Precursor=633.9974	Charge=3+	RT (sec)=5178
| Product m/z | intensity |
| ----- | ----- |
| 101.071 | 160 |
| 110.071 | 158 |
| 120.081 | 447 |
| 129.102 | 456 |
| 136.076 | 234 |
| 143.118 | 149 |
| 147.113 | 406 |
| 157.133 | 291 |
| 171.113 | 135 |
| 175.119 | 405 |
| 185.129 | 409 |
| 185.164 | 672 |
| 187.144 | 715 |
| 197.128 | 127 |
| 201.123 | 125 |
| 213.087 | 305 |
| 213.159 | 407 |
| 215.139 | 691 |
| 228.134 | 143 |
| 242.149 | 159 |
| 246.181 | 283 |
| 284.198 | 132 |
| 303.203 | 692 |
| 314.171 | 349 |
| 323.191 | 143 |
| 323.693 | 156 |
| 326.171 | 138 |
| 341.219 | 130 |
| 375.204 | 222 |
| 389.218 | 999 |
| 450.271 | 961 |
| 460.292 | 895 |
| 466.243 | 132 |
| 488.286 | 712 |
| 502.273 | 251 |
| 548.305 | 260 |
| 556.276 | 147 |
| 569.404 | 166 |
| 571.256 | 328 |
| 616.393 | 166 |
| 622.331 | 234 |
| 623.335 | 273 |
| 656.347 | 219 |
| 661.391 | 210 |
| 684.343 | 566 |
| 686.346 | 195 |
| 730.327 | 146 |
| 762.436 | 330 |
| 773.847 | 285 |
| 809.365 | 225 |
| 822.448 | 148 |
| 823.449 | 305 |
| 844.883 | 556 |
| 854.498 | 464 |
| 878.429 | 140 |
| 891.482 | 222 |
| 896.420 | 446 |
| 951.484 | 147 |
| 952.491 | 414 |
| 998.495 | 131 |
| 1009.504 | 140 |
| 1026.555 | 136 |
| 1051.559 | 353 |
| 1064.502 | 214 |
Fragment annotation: 147.113: y1+ +K, 548.305: y6+, 661.391: y7+ +L, 762.436: y8+ +T, 891.482: y9+ +E, 571.256: b5+, 684.343: b6+ +L, 896.420: b8+ +PD, 1009.504: b9+ +L, 129.102: y1-H2O+, 201.123: y2-NH3+, 656.347: a6+, 101.071: Q immonium
Candidate: RDQGNLPDLETLTASAAK 90%
Modified residues: none
Molecular formula: C79H134N24O30
Bond coverage: 8 of 17
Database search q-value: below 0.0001
Observed mass: 1898.970 Da
Likely also present: TLVESLGVGAYR/2 at m/z 632.85, with 175.119: y1+, 215.139: b2+, 466.243: y4+, 622.331: y6+, 822.448: y8+, 951.484: y9+

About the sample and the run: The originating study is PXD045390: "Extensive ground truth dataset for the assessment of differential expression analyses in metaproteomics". The proteins had been digested by trypsin. Spectra were recorded on Orbitrap Exploris 480 using HCD fragmentation.